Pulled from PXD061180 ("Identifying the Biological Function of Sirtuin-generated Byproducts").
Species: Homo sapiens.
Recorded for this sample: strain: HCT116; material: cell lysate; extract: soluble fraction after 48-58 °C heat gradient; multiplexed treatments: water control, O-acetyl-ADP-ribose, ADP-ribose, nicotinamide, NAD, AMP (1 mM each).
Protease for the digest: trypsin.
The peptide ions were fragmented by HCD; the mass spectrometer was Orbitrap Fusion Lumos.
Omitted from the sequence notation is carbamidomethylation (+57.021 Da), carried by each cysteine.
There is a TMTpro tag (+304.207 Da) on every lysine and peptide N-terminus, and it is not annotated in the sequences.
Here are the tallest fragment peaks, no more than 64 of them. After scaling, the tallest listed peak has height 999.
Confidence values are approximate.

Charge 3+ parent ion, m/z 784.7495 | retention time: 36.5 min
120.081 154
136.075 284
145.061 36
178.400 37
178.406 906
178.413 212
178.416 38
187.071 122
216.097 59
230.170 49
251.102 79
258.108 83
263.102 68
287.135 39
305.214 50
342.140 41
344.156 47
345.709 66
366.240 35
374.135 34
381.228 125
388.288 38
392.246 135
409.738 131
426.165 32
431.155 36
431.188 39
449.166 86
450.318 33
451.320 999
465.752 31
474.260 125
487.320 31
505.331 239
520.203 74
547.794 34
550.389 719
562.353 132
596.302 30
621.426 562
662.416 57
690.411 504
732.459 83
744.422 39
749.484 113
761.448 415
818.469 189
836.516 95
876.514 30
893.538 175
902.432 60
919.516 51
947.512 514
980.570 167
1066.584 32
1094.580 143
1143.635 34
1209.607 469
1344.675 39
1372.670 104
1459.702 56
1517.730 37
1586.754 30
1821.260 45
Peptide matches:
- SIGQAGEFDYSGSQAVK, very high, 99%
Mass error: +0.5 ppm
Intensity explained: 76%
Bonds covered: 16 of 16
Species: Homo sapiens
Precursor neutral mass: 2351.227 Da
Specificity: one end was not made by the enzyme
Order taken from the database: none
Assigned peaks: Imm-F (120.081), Imm-Y (136.075), int SG (145.061), int GE (187.071), int SQ (216.097), int YS (251.102), int AGE (258.108), int FD (263.102), int SQA (287.135), intact tag (305.214), int GSQA (344.156), b1 (392.246), int FDY (426.165), int GEFD (449.166), y1 (451.320), b2-H2O (487.320), b2 (505.331), y2 (550.389), b3 (562.353), y3 (621.426), a4 (662.416), b4 (690.411), y4-NH3 (732.459), b5-NH3 (744.422), y4 (749.484), b5 (761.448), b6 (818.469), y5 (836.516), y6-NH3 (876.514), y6 (893.538), a7 (919.516), b7 (947.512), y7 (980.570), a8 (1066.584), b8 (1094.580), y8 (1143.635), b9 (1209.607), a10 (1344.675), b10 (1372.670), b11 (1459.702)